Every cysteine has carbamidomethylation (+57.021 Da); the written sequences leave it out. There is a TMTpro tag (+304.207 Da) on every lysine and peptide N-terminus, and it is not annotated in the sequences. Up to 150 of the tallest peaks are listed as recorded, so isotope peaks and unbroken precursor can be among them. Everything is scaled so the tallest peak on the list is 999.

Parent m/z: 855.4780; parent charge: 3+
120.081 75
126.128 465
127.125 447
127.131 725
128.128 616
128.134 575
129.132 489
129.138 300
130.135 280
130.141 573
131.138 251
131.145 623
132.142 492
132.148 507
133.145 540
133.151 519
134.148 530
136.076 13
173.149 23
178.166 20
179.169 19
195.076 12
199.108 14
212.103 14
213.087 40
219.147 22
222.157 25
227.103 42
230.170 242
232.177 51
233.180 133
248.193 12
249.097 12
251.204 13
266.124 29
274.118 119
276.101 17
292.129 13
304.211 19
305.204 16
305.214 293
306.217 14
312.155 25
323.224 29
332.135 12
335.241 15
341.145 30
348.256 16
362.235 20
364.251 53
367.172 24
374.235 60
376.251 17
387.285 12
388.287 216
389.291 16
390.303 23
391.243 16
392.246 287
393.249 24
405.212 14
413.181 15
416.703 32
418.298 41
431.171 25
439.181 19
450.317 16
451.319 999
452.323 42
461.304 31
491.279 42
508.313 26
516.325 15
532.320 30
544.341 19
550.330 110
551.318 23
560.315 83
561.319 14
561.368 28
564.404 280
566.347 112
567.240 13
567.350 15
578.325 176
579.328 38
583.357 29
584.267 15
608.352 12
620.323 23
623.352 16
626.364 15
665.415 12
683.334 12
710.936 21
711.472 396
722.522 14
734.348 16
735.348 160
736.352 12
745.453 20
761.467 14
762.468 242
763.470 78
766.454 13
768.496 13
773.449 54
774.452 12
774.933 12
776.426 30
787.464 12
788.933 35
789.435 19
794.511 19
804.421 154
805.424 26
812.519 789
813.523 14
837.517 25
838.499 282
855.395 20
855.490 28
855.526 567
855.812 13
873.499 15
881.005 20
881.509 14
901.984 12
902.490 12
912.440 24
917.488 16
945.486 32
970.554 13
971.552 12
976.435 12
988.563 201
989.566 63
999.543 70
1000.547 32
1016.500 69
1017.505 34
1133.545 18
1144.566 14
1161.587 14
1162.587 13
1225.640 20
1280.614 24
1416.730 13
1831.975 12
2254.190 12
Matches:
* SWPEPDQKPEPVDK (prob. 0.99)
PTMs: only the fixed ones; Formula: C98[13C]21H185N21[15N]6O34; Monoisotopic mass: 2563.4104 Da; Mass error: +0.7 ppm; Share of listed intensity explained: 71%; Cleavages seen: 10 of 13; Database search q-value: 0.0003; Source protein: Ubiquitin-like 7 (Ubl7, A0A8I5ZWS3); Residues: 116-129
Ion assignments:
ion	m/z
y1	451.319
reporter ion	127.131
reporter ion	131.145
reporter ion	128.128
reporter ion	128.134
reporter ion	130.141
reporter ion	133.145
reporter ion	134.148
reporter ion	133.151
reporter ion	132.148
reporter ion	132.142
reporter ion	129.132
reporter ion	126.128
reporter ion	127.125
reporter ion	129.138
whole tag	305.214
b1	392.246
reporter ion	130.135
reporter ion	131.138
y4	762.468
y6	988.563
b2	578.325
b4	804.421
y2	566.347
a2	550.330
b2-18	560.315
y4 M+1	763.470
internal-PEPDQK	999.543
b6	1016.500
y6 M+1	989.566
internal-PDQK	773.449
a1	364.251
y1 M+1	452.323
b2 M+1	579.328
b8^2	788.933
b6 M+1	1017.505
internal-PEPDQK M+1	1000.547
a4	776.426
internal-PDQ	341.145
b4 M+1	805.424
internal-PVD	312.155
b1 M+1	393.249
y7^2	710.936
y10^2	881.005
b8^2 M+1	789.435
internal-PEPD	439.181
y2 M+1	567.350
internal-WPE	413.181
y5-18	873.499
y10^2 M+1	881.509
whole tag M+1	306.217
b2-18 M+1	561.319
b7	1144.566
internal-PEPDQ	567.240
y8-17^2	766.454
y6-18	970.554
internal-PDQK M+1	774.452
y6-18 M+1	971.552
b10^2 M+1	902.490
y3	665.415
b10^2	901.984
internal-QKPE	787.464

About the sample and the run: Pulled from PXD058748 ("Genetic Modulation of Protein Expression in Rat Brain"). The biological material was derived from Rattus norvegicus. Experimental condition: material: whole brain. Digest: trypsin. Which instrument and fragmentation? Orbitrap Fusion and HCD.